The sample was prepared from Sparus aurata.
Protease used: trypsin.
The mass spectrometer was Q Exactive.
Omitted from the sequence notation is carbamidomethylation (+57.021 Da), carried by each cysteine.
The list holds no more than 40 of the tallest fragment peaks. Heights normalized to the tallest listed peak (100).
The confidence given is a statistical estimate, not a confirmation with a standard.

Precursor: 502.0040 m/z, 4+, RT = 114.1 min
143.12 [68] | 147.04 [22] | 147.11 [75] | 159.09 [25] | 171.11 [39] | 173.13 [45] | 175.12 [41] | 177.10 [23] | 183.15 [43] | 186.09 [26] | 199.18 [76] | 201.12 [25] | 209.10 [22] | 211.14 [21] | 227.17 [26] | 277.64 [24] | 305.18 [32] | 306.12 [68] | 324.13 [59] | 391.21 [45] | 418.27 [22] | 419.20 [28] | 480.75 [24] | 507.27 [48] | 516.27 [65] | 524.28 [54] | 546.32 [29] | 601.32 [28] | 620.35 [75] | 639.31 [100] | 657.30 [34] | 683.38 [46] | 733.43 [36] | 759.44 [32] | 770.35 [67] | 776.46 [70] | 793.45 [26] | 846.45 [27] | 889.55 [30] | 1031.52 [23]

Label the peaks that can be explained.
- 147.11: y1
- 305.18: y3
- 418.27: y4
- 546.32: y5
- 683.38: y6
- 846.45: y7
- 480.75: y8++
- 1031.52: y9
- 516.27: y9++
- 601.32: y11++
- 324.13: b3
- 657.30: b6
- 201.12: y4-NH3++
- 507.27: y9-H2O++
- 306.12: b3-H2O
- 419.20: b4-H2O

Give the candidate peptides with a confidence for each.
EGHIYGFGLANYHQLGTK
Conf.: confident, 99%

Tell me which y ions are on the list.
y1, y3, y4, y5, y6, y7, y8, y9 and y11.

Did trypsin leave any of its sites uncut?
Missed cleavages: none.

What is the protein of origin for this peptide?
Regulator of chromosome condensation 1 (RCC1, A0A671W5U6), residues 261 to 278.